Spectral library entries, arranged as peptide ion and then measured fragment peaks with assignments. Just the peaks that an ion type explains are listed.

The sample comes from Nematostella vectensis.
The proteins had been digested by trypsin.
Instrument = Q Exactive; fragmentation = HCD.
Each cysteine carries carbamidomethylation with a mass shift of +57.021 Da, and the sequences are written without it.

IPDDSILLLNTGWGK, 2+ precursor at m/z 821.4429
129.102 83 y1-H2O
130.086 21 y1-NH3
147.113 34 y1
159.091 37 immonium W
183.149 32 a2
186.123 84 y2-H2O
204.134 45 y2
211.144 27 b2
328.114 89 internal PDD
390.212 25 y3
415.146 47 internal PDDS
447.236 22 y4
500.236 31 a5
510.219 52 b5-H2O
528.229 45 b5
548.282 33 y5
623.303 27 b6-H2O
641.317 46 b6
662.324 51 y6
754.396 30 b7
764.905 37 y14^2
775.410 89 y7
888.490 63 y8
1001.577 100 y9
1431.742 26 y13
Certainty: 99%

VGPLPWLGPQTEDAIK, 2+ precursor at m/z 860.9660
129.102 11 a2
130.086 6 y1-NH3
147.113 11 y1
155.082 12 internal GP
159.092 8 immonium W
183.149 42 internal PL-CO
211.144 8 internal PL
254.150 62 b3
256.145 16 internal PW-CO
268.166 15 internal GPL
284.139 35 internal PW
331.233 8 y3
339.239 55 a4
367.234 13 b4
397.223 15 internal LPW
436.292 6 a5
454.245 6 internal PWLG
464.288 3 b5
676.353 6 y6
677.853 44 y12^2
763.450 9 b7
811.429 6 y15^2
901.458 24 y8
958.482 69 y9
1071.567 36 y10
1257.646 11 y11
1354.700 100 y12
Certainty: 99%

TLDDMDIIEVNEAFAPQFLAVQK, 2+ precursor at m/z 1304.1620
215.139 15 b2
226.118 11 internal PQ
228.135 5 internal VQ
258.145 16 y2-NH3
275.171 11 y2
362.100 14 internal DDM
373.189 6 internal PQF
374.239 14 y3
445.194 11 b4
445.276 22 y4
477.129 15 internal DDMD
557.307 13 internal PQFLA
558.360 12 y5
656.378 10 internal PQFLAV
691.257 32 b6
705.428 11 y6
786.336 24 b7-H2O
804.343 26 b7
899.412 6 b8-H2O
930.539 100 y8
1001.578 42 y9
1148.652 27 y10
1219.674 27 y11
1348.717 6 y12
1462.763 41 y13
1561.835 23 y14
1690.891 37 y15
1803.952 16 y16
1804.966 19 y16 iso1
Certainty: 90%